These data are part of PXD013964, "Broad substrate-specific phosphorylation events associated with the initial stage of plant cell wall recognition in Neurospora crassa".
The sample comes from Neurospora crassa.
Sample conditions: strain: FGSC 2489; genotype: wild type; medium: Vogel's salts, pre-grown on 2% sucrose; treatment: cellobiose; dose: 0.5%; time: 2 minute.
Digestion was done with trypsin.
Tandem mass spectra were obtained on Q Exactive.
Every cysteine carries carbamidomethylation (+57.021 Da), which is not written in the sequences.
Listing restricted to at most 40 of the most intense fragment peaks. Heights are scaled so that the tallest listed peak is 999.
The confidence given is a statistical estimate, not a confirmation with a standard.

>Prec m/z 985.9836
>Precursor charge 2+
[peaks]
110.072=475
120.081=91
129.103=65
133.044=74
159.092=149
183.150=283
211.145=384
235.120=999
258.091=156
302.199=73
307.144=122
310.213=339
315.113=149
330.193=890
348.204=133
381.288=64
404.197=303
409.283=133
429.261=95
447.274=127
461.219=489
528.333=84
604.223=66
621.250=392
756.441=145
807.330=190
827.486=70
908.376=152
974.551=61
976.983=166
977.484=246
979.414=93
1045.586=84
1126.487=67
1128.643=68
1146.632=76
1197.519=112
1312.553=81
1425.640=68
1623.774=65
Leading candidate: HPIVVLDAFATWCGPCK
Probability: 99%
Modified residues: only the fixed ones | Formula: C90H135N23O23S2 | Monoisotopic mass: 1969.9543 Da | Precursor error: -0.8 ppm | Bond coverage: 14 of 16 | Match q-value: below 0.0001 | From protein: Thioredoxin II (NCU06556, F5HBN4) | Protein positions: 59-75 | Order not fixed by the main ion series: H1-P2, C16-K17
Fragment assignments:
110.072,imm(H)
120.081,imm(F)
129.103,y1-H2O
133.044,imm(C(cam))
159.092,imm(W)
183.150,int(PI-CO)
211.145,int(PI)
235.120,b2
258.091,int(PC)
307.144,y2
310.213,int(PIV)
315.113,int(CGP)
330.193,b3-H2O
348.204,b3
404.197,y3
409.283,int(PIVV)
429.261,b4-H2O
447.274,b4
461.219,y4
528.333,b5-H2O
604.223,y5-NH3
621.250,y5
756.441,b7-H2O
807.330,y6
827.486,b8-H2O
908.376,y7
974.551,b9-H2O
976.983,precursor-H2O++
977.484,precursor-NH3++
979.414,y8
1045.586,b10-H2O
1126.487,y9
1146.632,b11-H2O
1197.519,y10
1312.553,y11
1425.640,y12
1623.774,y14